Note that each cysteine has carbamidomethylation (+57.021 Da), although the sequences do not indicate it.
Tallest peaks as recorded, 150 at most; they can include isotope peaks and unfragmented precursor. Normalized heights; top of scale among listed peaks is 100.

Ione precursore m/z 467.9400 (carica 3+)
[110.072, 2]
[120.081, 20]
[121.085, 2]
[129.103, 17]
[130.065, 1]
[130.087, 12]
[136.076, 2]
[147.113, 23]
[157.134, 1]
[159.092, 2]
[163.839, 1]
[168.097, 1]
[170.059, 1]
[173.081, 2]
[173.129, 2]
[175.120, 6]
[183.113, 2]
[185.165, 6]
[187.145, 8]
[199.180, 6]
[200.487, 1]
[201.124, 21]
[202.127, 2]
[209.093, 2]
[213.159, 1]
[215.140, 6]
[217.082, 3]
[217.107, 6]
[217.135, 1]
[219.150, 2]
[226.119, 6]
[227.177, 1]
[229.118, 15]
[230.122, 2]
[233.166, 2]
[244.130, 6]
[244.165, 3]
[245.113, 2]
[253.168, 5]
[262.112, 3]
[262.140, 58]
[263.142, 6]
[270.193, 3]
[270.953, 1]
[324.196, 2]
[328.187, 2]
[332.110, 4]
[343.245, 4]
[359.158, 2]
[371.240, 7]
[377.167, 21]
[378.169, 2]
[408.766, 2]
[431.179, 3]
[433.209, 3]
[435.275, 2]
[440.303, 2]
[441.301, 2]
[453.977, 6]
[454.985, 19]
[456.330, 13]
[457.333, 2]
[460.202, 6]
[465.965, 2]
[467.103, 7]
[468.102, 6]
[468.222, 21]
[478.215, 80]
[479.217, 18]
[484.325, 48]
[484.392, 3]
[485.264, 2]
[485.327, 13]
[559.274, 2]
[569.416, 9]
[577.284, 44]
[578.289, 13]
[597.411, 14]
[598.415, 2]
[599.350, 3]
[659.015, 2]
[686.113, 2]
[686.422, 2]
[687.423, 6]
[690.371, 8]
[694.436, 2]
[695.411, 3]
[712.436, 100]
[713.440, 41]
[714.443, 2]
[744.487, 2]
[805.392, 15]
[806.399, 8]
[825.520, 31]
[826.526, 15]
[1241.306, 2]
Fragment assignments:
129.10,y1-H2O
130.09,y1-NH3
147.11,y1
173.13,int. VT-CO
183.11,int. VT-H2O
185.17,int. LV-CO
187.15,int. TL-CO
199.18,int. LI-CO
201.12,int. VT
202.13,int. VT iso1
213.16,int. LV
215.14,int. TL
217.08,int. TD
227.18,int. LI
229.12,int. ID
230.12,int. ID iso1
244.13,y2-H2O
245.11,y2-NH3
253.17,b2-NH3
262.14,y2
263.14,y2 iso1
270.19,b2
328.19,int. DLV
332.11,int. TDD
343.25,a3
359.16,y3-H2O
371.24,b3
377.17,y3
378.17,y3 iso1
431.18,int. VTDD
456.33,a4
457.33,a4 iso1
460.20,y4-H2O
478.22,y4
479.22,y4 iso1
484.33,b4
485.33,b4 iso1
559.27,y5-H2O
569.42,a5
577.28,y5
578.29,y5 iso1
597.41,b5
598.42,b5 iso1
690.37,y6
695.41,b6-NH3
712.44,b6
713.44,b6 iso1
714.44,b6 iso2
805.39,y7
806.40,y7 iso1
825.52,b7
826.53,b7 iso1
Peptide: LRTLIDLVTDDK [0.90]
Mods: none | Formula: C61H108N16O21 | Theoretical neutral mass: 1400.7875 Da | Precursor error: +7.6 ppm | Matched intensity: 82% | Bond coverage: 10 of 11 | From protein: Zinc finger E-box-binding homeobox 2 (ZEB2, O60315) | Species: Homo sapiens | Order not shown by the fragments: L1-R2

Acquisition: Taxonomy: Homo sapiens. Sample details: strain: HEK293T; material: cells; method: Q Exactive, data-dependent MS/MS. The digestion used trypsin. Fragmented using HCD.